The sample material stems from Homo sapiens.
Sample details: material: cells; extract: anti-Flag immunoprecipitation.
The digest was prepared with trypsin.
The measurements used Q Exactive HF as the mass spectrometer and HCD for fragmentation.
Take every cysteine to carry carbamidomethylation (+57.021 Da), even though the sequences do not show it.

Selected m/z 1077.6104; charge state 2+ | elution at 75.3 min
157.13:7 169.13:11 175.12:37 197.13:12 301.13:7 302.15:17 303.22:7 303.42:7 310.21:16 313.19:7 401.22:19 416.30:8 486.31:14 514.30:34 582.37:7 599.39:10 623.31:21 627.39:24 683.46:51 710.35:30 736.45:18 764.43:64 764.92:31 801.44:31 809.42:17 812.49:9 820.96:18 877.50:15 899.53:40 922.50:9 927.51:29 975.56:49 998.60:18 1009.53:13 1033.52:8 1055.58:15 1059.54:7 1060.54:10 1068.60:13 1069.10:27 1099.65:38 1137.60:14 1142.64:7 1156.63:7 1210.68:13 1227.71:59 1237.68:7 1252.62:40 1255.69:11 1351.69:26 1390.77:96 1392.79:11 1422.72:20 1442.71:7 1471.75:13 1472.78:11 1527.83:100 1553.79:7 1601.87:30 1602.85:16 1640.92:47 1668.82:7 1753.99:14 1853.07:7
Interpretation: GFPVLLHYQTVSEPAVIKR
Reliability: 99%
Next best: -
Monoisotopic mass: 2153.1997 Da | Matched intensity: 64% | Cleavages seen: 15 of 18 | Protein's organism: Homo sapiens | Order not fixed by the main ion series: G1-F2, P14-V16
Fragment assignments:
175.12 → y1
303.22 → y2
416.30 → y3
683.46 → y6
812.49 → y7
899.53 → y8
998.60 → y9
1099.65 → y10
1227.71 → y11
1390.77 → y12
1527.83 → y13
1640.92 → y14
820.96 → y14++
1753.99 → y15
877.50 → y15++
1853.07 → y16
975.56 → y17++
302.15 → b3
401.22 → b4
514.30 → b5
627.39 → b6
927.51 → b8
1156.63 → b10
1255.69 → b11
1471.75 → b13
1210.68 → y11-NH3
1237.68 → b11-H2O
486.31 → a5
599.39 → a6
1068.60 → precursor-H2O++
1069.10 → precursor-NH3++
169.13 → internal PV-CO
197.13 → internal PV
301.13 → internal HY
310.21 → internal PVL